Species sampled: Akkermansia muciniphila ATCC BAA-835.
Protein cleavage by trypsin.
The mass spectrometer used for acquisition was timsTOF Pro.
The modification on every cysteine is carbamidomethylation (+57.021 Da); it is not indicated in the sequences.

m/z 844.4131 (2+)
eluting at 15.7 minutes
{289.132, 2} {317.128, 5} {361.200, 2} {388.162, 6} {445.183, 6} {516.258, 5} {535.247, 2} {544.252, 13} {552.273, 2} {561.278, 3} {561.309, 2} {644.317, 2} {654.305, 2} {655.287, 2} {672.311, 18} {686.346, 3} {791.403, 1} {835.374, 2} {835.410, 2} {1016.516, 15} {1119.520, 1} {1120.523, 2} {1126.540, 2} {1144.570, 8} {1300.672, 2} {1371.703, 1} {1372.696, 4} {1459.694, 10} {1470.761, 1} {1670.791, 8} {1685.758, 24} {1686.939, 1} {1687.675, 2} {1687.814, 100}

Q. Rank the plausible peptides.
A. CGVAGVQPQTETVWR - 99%

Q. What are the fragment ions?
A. precursor = 1687.81, b7 = 672.31, y8 = 1016.52, b6 = 544.25, y9 = 1144.57, b4 = 388.16, b5 = 445.18, b3 = 317.13, a6 = 516.26, y12++ = 686.35, a3 = 289.13, y2 = 361.20, precursor-H2O++ = 835.41, y11 = 1300.67, b7-NH3 = 655.29, y4 = 561.31, a7 = 644.32, b7-H2O = 654.31, y13 = 1470.76, y6 = 791.40, y12 = 1371.70

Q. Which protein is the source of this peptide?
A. Elongation factor G (fusA, B2UMU2), residues 128 to 142.

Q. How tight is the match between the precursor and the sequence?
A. The mass error is -1.9 ppm, as the calculated m/z is 844.4147.